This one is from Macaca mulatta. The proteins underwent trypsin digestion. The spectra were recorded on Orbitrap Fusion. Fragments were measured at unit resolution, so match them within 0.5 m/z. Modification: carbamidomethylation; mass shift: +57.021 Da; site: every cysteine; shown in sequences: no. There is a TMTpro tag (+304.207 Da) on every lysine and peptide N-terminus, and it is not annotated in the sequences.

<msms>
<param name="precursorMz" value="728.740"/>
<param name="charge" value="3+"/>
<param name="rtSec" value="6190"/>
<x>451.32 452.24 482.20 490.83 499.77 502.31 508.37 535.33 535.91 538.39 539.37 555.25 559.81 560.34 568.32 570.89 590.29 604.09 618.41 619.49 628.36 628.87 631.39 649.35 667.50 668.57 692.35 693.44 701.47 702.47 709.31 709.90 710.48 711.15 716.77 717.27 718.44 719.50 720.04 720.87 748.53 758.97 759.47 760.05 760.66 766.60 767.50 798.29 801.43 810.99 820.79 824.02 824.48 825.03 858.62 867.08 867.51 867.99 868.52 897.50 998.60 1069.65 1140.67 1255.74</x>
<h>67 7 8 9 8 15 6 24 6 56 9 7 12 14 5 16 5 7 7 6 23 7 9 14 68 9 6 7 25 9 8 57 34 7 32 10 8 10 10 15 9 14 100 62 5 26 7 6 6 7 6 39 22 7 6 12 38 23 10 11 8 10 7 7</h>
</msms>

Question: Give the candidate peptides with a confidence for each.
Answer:
  PADLPSLAADYVESK 0.99

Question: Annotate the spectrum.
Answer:
mz,ion
451.32,y1
452.24,y1 M+1
490.83,b7-H2O 2+
499.77,b7 2+
535.33,b8 2+
538.39,y2
539.37,y2 M+1
560.34,a3
570.89,b9 2+
628.36,b10 2+
649.35,y3-H2O
667.50,y3
668.57,y3 M+1
701.47,b4
702.47,b4 M+1
709.90,b11 2+
748.53,y4-H2O
759.47,b12 2+
766.60,y4
767.50,y4 M+1
824.02,b13 2+
858.62,b14-H2O 2+
867.51,b14 2+
998.60,b7
1069.65,b8
1140.67,b9
1255.74,b10

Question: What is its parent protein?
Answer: Albumin (ALB, Q28522), residues 315 to 329 (other genes whose proteins hold it: 1).

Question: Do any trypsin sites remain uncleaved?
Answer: None present.